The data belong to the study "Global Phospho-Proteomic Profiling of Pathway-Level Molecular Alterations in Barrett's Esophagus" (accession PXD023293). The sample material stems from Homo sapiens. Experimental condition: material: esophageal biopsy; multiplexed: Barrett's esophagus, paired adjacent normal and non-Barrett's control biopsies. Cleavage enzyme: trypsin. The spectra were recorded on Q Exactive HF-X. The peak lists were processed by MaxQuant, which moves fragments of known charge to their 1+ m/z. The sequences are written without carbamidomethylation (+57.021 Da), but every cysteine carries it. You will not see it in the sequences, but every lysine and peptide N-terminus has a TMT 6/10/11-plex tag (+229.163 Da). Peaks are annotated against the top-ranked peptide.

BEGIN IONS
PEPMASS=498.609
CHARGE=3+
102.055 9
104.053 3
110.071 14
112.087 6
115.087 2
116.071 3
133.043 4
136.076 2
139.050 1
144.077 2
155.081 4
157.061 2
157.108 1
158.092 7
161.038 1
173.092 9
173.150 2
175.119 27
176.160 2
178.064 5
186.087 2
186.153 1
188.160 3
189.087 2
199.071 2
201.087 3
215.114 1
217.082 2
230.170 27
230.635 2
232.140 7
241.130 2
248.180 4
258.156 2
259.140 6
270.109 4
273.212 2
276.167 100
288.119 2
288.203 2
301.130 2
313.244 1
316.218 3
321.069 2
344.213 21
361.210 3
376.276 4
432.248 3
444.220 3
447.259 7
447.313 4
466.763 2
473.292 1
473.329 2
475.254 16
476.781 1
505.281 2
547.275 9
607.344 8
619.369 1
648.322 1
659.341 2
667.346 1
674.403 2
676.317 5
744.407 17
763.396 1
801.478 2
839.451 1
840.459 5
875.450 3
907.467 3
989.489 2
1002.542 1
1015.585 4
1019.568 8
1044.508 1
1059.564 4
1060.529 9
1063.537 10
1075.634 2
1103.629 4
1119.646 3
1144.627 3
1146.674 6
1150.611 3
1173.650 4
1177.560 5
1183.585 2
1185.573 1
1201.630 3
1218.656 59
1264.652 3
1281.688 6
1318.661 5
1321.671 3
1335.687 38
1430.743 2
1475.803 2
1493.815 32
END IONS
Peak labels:
104.053,Imm-M
112.087,Imm-R-NH3
157.108,y1-H2O
158.092,y1-NH3
175.119,y1
189.087,internal DT-CO
199.071,internal DT-H2O
217.082,internal DT
230.170,cleaved tag
258.156,y2-H2O
259.140,y2-NH3
276.167,y2
316.218,a1
344.213,b1
447.259,a2
473.292,internal KD
475.254,b2
659.341,b4
744.407,internal PSSKD
1002.542,y7-NH3
1019.568,y7
1075.634,a6
1103.629,b6
1150.611,y8
1201.630,b7-NH3
1218.656,b7
1493.815,parent
Call: NMPSSKDTR, almost certain, 99%
Molecular formula: C56[13C]8H110N16[15N]2O20S; Calculated monoisotopic mass: 1492.8074 Da; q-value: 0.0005; Protein's organism: Homo sapiens; Neutral mass: 1492.805 Da; Order taken from the database: P3-S4, S5-K6